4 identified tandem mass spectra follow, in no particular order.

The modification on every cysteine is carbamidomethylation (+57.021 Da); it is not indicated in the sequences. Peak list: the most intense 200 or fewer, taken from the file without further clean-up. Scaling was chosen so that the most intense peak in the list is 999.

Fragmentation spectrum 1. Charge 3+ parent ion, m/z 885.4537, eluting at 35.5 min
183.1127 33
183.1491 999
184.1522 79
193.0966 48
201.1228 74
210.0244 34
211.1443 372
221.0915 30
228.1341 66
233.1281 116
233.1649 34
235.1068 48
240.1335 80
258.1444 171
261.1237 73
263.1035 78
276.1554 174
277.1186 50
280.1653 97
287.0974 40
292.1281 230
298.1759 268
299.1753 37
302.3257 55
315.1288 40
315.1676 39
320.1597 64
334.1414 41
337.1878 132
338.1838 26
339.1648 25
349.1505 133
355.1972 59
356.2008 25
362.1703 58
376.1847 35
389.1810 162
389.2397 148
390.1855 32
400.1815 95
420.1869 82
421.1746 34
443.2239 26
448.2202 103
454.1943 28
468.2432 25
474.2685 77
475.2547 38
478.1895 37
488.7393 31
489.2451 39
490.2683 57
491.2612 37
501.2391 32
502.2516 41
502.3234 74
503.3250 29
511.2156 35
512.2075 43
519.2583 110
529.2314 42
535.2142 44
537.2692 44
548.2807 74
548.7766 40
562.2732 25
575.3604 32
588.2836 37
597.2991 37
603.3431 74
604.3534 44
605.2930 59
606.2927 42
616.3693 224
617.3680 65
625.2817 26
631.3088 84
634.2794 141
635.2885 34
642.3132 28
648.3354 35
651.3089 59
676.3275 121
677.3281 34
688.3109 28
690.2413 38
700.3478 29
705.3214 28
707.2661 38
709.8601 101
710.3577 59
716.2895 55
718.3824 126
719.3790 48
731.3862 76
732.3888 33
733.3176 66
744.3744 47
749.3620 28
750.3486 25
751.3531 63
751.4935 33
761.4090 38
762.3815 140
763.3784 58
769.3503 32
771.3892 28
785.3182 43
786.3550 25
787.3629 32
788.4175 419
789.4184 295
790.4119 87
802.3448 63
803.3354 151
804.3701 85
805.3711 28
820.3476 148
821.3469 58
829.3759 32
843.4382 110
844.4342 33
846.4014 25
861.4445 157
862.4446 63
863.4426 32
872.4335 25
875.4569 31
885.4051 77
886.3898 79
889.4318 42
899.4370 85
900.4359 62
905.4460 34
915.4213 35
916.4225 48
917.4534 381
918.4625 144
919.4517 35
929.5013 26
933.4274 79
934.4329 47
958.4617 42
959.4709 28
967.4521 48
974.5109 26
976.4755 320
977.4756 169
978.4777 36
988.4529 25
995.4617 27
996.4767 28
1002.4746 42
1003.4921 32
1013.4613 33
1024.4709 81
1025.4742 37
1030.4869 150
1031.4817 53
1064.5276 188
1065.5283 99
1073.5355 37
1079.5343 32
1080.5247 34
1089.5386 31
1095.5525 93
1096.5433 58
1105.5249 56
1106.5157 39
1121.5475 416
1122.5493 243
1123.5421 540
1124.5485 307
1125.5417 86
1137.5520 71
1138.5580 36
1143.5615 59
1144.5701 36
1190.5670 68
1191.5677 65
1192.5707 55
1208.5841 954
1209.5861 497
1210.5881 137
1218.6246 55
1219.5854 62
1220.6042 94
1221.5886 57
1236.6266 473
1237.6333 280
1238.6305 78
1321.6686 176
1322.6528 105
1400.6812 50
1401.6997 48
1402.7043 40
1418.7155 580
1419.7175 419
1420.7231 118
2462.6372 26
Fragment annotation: [(183.1491, "internal IP-CO"), (1208.5841, "y11+"), (1418.7155, "y13+"), (1123.5421, "b10+"), (1209.5861, "y11+ isotope"), (1236.6266, "b11+"), (1419.7175, "y13+ isotope"), (788.4175, "y7+"), (1121.5475, "y10+"), (917.4534, "y8+"), (211.1443, "internal IP"), (976.4755, "b9+"), (1124.5485, "b10+ isotope"), (789.4184, "y7+ isotope"), (1237.6333, "b11+ isotope"), (298.1759, "internal PIS"), (1122.5493, "y10+ isotope"), (292.1281, "internal YQ"), (616.3693, "y5+"), (1064.5276, "y9+"), (1321.6686, "y12+"), (276.1554, "y2+"), (258.1444, "y2-H2O+"), (977.4756, "b9+ isotope"), (861.4445, "b8+"), (389.2397, "y3+"), (918.4625, "y8+ isotope"), (634.2794, "b6+"), (762.3815, "b7+"), (1210.5881, "y11+ 2nd isotope"), (349.1505, "internal GYQ"), (1420.7231, "y13+ 2nd isotope"), (519.2583, "b5+"), (843.4382, "b8-H2O+"), (448.2202, "b4+"), (709.8601, "y13++"), (1065.5283, "y9+ isotope"), (280.1653, "internal PIS-H2O"), (400.1815, "internal GDNL"), (1095.5525, "y20-NH3++"), (899.4370, "y8-H2O+"), (631.3088, "internal PISGFE"), (420.1869, "internal GYQA"), (184.1522, "internal IP-CO isotope"), (1238.6305, "b11+ 2nd isotope"), (263.1035, "internal DF"), (731.3862, "y6+"), (201.1228, "internal IS"), (502.3234, "y4+"), (1190.5670, "y11-H2O+"), (228.1341, "internal NL"), (1191.5677, "y11-H2O+ isotope"), (617.3680, "y5+ isotope"), (320.1597, "b3+"), (862.4446, "b8+ isotope"), (1219.5854, "b11-NH3+"), (900.4359, "y8-H2O+ isotope"), (355.1972, "internal PISG"), (710.3577, "y13++ isotope"), (763.3784, "b7+ isotope"), (362.1703, "internal VDF"), (490.2683, "internal KVDF"), (1105.5249, "b10-H2O+"), (1218.6246, "b11-H2O+"), (1192.5707, "y11-H2O+ 2nd isotope"), (277.1186, "internal FE"), (193.0966, "internal GY-CO"), (235.1068, "internal DF-CO"), (744.3744, "b7-H2O+"), (606.2927, "a6+"), (958.4617, "b9-H2O+"), (334.1414, "internal GFE"), (287.0974, "internal GDN"), (315.1288, "internal QAD"), (315.1676, "internal ADK"), (475.2547, "internal VDFI"), (491.2612, "a5+"), (978.4777, "b9+ 2nd isotope"), (376.1847, "internal DFI"), (635.2885, "b6+ isotope"), (421.1746, "internal SGFE"), (844.4342, "b8-H2O+ isotope"), (183.1127, "internal IS-H2O"), (732.3888, "y6+ isotope"), (863.4426, "b8+ 2nd isotope"), (501.2391, "b5-H2O+"), (488.7393, "b9++"), (221.0915, "internal GY"), (503.3250, "y4+ isotope"), (771.3892, "y7-NH3+"), (959.4709, "b9-H2O+ isotope"), (443.2239, "internal QADK"), (356.2008, "internal PISG isotope"), (562.2732, "b10++")]
Peptide call: VGYQADKVDFIPISGFEGDNLIEK
Confidence in the match: near certain, 99%
Not ruled out: nothing close
Modifications: none
Calculated mass: 2653.3275 Da
Precursor mass error: +4.4 ppm

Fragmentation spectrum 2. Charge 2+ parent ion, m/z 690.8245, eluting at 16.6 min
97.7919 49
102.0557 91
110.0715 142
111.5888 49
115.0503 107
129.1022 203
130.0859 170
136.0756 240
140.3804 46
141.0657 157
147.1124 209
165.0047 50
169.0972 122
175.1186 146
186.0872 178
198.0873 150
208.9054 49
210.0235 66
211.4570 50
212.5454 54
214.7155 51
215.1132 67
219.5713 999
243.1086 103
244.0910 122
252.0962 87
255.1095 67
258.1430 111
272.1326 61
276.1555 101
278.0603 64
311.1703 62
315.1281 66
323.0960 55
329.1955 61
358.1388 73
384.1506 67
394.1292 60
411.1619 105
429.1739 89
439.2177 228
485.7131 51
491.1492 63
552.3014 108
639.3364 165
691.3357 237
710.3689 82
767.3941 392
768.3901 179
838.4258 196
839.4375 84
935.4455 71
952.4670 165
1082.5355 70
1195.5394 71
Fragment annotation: [(767.3941, "y7+"), (136.0756, "imm(Y)"), (439.2177, "y3+"), (147.1124, "y1+"), (129.1022, "y1-H2O+"), (838.4258, "y8+"), (186.0872, "b3+"), (130.0859, "y1-NH3+"), (952.4670, "y9+"), (639.3364, "y5+"), (244.0910, "internal EN"), (258.1430, "y2-H2O+"), (552.3014, "y4+"), (115.0503, "b2+"), (411.1619, "b6-H2O+"), (243.1086, "b4+"), (276.1555, "y2+"), (102.0557, "imm(E)"), (429.1739, "b6+"), (710.3689, "y6+"), (1195.5394, "y12+"), (935.4455, "y9-NH3+"), (215.1132, "a4+"), (315.1281, "internal ENA")]
Peptide call: GGAGGENAGASLYEK
Confidence in the match: near certain, 99%
Not ruled out: nothing close
Modifications: none
Calculated mass: 1379.6317 Da
Precursor mass error: +2.0 ppm

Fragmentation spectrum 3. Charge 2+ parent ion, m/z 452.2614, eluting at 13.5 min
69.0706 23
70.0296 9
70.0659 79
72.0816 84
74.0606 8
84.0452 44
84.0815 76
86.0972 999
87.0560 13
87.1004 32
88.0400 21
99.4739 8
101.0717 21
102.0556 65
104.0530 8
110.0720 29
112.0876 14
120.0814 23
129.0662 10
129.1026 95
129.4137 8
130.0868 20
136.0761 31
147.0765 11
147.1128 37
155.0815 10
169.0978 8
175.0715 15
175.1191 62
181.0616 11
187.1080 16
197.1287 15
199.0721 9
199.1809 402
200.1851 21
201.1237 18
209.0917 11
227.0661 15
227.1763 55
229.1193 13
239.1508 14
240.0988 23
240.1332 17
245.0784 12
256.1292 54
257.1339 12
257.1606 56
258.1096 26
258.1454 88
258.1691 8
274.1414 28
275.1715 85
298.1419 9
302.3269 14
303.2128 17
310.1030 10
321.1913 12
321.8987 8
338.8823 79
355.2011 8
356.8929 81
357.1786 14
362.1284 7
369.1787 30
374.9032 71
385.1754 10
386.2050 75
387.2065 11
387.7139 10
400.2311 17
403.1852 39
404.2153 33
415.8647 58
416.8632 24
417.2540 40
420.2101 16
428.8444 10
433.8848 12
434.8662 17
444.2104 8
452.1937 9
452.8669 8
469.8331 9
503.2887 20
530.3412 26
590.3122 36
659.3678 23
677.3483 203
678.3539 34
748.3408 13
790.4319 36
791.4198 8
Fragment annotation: [(86.0972, "imm(L/I)"), (199.1809, "a2+"), (677.3483, "y6+"), (129.1026, "y1-H2O+"), (258.1454, "y2-NH3+"), (275.1715, "y2+"), (72.0816, "imm(V)"), (84.0815, "imm(K-NH3)"), (386.2050, "y3-H2O+"), (102.0556, "imm(E)"), (257.1606, "y2-H2O+"), (227.1763, "b2+"), (256.1292, "internal SSV-H2O"), (84.0452, "imm(E-H2O)"), (403.1852, "internal SSVE"), (147.1128, "y1+"), (790.4319, "y7+"), (590.3122, "y5+"), (678.3539, "y6+ isotope"), (404.2153, "y3+"), (87.1004, "imm(L/I) isotope"), (274.1414, "internal SSV"), (258.1096, "internal EQ"), (240.0988, "internal EQ-H2O"), (101.0717, "imm(Q)"), (200.1851, "a2+ isotope"), (503.2887, "y4+"), (130.0868, "y1-NH3+"), (201.1237, "internal IS"), (187.1080, "internal SV"), (175.0715, "internal SS"), (357.1786, "internal VEQ"), (229.1193, "internal VE"), (257.1339, "internal SSV-H2O isotope"), (147.0765, "internal SS-CO"), (387.2065, "y3-H2O+ isotope"), (444.2104, "internal SVEQ"), (169.0978, "internal SV-H2O")]
Peptide call: IISSVEQK
Confidence in the match: near certain, 99%
Not ruled out: nothing close
Modifications: none
Calculated mass: 902.5073 Da
Precursor mass error: +1.1 ppm

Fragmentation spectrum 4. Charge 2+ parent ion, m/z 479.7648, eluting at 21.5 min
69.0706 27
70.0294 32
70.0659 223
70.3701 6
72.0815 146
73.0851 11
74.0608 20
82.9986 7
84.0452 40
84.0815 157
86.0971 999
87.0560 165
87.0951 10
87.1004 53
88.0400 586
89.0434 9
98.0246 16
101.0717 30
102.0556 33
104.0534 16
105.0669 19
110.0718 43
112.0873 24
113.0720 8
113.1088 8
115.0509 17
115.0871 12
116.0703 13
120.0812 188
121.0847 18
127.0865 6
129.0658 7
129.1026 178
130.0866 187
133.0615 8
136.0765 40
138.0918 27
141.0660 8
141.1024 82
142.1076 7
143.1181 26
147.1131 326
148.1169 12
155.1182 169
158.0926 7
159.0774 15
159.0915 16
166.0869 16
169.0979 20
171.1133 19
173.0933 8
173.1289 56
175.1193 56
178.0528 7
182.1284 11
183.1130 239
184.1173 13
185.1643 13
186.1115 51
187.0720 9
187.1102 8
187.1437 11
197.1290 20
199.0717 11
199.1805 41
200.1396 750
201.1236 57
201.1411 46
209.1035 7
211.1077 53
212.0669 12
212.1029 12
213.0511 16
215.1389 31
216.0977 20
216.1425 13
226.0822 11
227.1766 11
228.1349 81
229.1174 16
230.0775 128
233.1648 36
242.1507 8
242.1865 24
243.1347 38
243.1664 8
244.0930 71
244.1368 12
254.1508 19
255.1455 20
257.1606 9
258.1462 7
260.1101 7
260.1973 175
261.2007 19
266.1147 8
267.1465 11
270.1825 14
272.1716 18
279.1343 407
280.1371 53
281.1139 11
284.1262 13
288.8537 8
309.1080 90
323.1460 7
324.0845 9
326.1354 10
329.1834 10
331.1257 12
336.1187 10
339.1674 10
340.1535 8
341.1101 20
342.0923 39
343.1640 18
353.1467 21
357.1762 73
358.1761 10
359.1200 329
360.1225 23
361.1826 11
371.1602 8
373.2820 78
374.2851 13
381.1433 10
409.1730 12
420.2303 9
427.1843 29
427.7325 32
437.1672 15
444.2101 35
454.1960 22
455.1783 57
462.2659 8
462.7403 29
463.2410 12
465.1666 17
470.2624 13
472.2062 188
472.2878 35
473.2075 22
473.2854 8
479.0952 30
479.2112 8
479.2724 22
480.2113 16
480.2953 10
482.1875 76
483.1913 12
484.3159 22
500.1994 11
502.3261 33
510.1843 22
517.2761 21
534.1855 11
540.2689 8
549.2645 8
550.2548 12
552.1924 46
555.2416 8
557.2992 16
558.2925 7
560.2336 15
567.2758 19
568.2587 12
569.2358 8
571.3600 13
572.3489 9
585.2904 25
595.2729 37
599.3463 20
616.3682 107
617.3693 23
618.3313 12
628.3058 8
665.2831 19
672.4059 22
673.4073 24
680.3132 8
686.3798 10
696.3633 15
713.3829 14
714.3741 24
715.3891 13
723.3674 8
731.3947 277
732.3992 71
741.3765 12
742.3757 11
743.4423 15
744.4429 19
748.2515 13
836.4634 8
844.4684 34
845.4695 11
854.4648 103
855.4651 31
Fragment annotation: [(86.0971, "imm(L/I)"), (200.1396, "a2+"), (88.0400, "imm(D)"), (359.1200, "internal DNE"), (147.1131, "y1+"), (731.3947, "y6+"), (472.2062, "internal LDNE"), (130.0866, "y1-NH3+"), (129.1026, "y1-H2O+"), (260.1973, "y2+"), (87.0560, "a1+"), (84.0815, "imm(K-NH3)"), (616.3682, "y5+"), (228.1349, "b2+"), (373.2820, "y3+"), (357.1762, "internal NEL"), (732.3992, "y6+ isotope"), (211.1077, "b2-NH3+"), (87.1004, "imm(L/I) isotope"), (201.1411, "a2+ isotope"), (84.0452, "imm(E-H2O)"), (502.3261, "y4+"), (102.0556, "imm(E)"), (242.1865, "y2-H2O+"), (714.3741, "y6-NH3+"), (360.1225, "internal DNE isotope"), (617.3693, "y5+ isotope"), (484.3159, "y4-H2O+"), (473.2075, "internal LDNE isotope"), (599.3463, "y5-NH3+"), (341.1101, "internal DNE-H2O"), (261.2007, "y2+ isotope"), (343.1640, "b3+"), (713.3829, "y6-H2O+"), (470.2624, "internal NELI"), (374.2851, "y3+ isotope"), (148.1169, "y1+ isotope"), (326.1354, "b3-NH3+"), (339.1674, "internal NEL-H2O"), (358.1761, "internal NEL isotope"), (89.0434, "imm(D) isotope")]
Peptide call: NLDNELIK
Confidence in the match: near certain, 99%
Not ruled out: nothing close
Modifications: none
Calculated mass: 957.5131 Da
Precursor mass error: +2.0 ppm

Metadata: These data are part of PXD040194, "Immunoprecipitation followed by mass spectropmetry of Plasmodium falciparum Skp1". In terms of species, the sample is from Plasmodium falciparum 3D7. Proteins were digested with trypsin. Tandem mass spectra were obtained on Q Exactive HF by means of HCD fragmentation.